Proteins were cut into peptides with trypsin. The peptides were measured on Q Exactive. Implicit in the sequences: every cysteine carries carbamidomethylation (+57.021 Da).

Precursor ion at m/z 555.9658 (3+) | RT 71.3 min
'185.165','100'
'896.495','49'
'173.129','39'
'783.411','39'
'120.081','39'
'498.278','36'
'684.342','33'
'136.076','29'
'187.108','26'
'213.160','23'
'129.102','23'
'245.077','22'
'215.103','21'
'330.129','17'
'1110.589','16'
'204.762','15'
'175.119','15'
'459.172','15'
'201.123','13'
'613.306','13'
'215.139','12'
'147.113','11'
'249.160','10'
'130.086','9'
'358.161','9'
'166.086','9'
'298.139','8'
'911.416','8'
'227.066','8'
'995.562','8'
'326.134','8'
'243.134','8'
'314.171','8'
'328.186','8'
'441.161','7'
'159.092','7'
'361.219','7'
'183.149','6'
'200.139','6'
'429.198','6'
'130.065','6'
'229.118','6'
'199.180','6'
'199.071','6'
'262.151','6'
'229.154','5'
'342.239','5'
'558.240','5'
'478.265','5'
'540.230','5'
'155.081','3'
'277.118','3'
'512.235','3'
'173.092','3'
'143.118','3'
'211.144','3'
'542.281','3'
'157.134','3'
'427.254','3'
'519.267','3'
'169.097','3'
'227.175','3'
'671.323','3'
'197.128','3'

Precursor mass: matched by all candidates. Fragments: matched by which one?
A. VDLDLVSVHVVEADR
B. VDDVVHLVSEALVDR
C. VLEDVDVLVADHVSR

It is C, VLEDVDVLVADHVSR.

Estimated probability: 0.99
Peak annotations: 169.097 is internal-VS-H2O; 175.119 is y(1); 185.165 is a(2); 187.108 is internal-VS; 213.160 is b(2); 215.103 is internal-DV; 215.139 is internal-LE-CO; 227.066 is internal-ED-H2O; 243.134 is internal-LE; 245.077 is internal-ED; 262.151 is y(2); 314.171 is internal-VDV; 328.186 is internal-DVL; 330.129 is internal-DVD; 358.161 is internal-LED; 361.219 is y(3); 427.254 is internal-VDVL; 429.198 is internal-DVDV; 459.172 is internal-EDVD; 498.278 is y(4); 613.306 is y(5); 671.323 is b(6); 684.342 is y(6); 783.411 is y(7); 896.495 is y(8); 995.562 is y(9); 1110.589 is y(10)